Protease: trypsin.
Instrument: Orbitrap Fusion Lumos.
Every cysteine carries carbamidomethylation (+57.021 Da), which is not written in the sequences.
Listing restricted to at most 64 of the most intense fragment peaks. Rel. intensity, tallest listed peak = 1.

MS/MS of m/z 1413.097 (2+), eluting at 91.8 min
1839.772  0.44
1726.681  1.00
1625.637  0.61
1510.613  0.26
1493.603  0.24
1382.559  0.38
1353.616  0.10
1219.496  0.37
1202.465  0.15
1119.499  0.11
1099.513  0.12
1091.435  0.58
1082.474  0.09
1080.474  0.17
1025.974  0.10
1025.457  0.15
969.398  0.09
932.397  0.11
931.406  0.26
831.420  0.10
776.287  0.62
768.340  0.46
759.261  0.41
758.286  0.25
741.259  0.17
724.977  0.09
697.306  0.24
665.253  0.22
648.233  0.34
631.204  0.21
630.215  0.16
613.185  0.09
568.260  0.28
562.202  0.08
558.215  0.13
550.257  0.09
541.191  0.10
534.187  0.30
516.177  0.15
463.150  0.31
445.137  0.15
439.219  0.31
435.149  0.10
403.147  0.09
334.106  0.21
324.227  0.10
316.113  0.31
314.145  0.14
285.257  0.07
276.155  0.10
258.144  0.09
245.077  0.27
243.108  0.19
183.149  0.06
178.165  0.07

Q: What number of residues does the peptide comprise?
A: 23 residues.

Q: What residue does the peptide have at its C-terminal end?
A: Lysine, K.

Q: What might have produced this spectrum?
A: SMDEANQPLLTDQYQCYAEEYEK
Estimated probability: 99%

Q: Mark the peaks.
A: y13 1726.681; b7 776.287; y12 1625.637; y8 1091.435; y6 768.340; y14 1839.772; b7-NH3 759.261; y10 1382.559; y9 1219.496; b6 648.233; b4 463.150; y3 439.219; internal-DEA 316.113; b5 534.187; y4 568.260; internal-DE 245.077; y7 931.406; y11 1510.613; b7-H2O 758.286; y5 697.306; y11-NH3 1493.603; b3 334.106; b6-NH3 631.204; internal-NQ 243.108; y17-H2O^2 1080.474; b6-H2O 630.215; b4-H2O 445.137; y16^2 1025.457; y9-NH3 1202.465; b5-H2O 516.177; internal-ANQ 314.145; b10 1099.513; y2 276.155; internal-PLL 324.227; b9-NH3 969.398; y4-H2O 550.257; b10-NH3 1082.474; y2-H2O 258.144

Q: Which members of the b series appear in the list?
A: b3, b4, b5, b6, b7 and b10.

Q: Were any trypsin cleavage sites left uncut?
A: No site was missed.

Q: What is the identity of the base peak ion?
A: m/z 1726.681: y13, the last 13 residues (TDQYQCYAEEYEK), charge 1+.

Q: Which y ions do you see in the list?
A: y2, y3, y4, y5, y6, y7, y8, y9, y10, y11, y12, y13, y14 and y16.